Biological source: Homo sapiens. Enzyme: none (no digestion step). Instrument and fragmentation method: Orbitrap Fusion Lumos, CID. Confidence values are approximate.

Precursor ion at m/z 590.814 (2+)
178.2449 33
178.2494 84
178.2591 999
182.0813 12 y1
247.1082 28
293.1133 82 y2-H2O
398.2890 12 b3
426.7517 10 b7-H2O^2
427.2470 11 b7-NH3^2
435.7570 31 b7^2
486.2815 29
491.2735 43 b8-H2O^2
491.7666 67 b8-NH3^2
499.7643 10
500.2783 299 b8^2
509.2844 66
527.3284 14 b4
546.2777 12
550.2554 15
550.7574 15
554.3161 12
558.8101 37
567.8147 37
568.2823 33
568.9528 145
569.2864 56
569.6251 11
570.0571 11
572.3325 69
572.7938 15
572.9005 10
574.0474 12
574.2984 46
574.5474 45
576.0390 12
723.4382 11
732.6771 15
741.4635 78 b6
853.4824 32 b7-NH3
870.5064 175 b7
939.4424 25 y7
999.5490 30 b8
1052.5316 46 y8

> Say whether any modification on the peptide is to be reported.
None.

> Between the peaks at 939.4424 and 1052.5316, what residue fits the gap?
The match is leucine or isoleucine (L/I): gap 113.0892, residue mass 113.0841.

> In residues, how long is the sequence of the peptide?
It contains 9 residues.

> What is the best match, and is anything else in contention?
#1 KLRETLEEY	confident

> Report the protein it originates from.
Homeobox protein cut-like 1 (CUX1, P39880), residues 117 to 125.